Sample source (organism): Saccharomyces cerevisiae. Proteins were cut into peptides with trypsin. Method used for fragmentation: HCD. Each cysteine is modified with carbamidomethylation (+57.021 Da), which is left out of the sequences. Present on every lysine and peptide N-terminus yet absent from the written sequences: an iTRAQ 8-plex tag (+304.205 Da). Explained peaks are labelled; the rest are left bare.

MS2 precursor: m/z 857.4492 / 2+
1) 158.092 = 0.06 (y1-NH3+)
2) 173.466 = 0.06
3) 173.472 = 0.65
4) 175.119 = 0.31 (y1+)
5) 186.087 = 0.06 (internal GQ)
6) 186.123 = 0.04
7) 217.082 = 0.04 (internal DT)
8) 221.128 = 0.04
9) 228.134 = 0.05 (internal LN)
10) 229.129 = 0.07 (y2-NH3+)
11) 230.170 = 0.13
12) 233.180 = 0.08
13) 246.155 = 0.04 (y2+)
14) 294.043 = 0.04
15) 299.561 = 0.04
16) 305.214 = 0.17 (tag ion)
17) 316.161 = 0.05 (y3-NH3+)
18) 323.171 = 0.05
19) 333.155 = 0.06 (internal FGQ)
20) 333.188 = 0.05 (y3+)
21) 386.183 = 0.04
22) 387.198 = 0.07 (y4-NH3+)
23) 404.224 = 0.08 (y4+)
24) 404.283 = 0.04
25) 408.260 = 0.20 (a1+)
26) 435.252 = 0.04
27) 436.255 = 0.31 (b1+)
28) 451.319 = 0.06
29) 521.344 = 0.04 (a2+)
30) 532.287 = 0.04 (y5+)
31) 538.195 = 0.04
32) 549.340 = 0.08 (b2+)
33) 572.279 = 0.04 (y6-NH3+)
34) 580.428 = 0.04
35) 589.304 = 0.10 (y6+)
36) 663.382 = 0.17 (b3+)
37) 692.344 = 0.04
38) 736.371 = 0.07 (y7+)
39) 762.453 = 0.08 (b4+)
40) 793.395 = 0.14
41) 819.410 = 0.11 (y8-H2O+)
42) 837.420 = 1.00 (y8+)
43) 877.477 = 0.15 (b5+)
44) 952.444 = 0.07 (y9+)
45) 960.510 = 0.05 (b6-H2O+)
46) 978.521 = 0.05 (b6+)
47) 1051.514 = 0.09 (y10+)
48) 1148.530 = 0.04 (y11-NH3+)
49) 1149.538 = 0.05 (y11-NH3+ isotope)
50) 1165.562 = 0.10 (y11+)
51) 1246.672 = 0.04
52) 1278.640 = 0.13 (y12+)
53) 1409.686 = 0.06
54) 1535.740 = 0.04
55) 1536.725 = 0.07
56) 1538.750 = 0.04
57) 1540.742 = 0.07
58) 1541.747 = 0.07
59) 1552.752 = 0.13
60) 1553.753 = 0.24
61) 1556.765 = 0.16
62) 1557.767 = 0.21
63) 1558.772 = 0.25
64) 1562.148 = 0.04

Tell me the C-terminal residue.
R = arginine.

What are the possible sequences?
MLNVDTFGQASAR
Confidence: 0.99
Other contenders: none

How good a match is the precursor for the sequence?
theoretical_mz=857.4484; error=+0.9 ppm.

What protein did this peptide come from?
Protein SCD6 (SCD6, P45978), residues 270 to 282.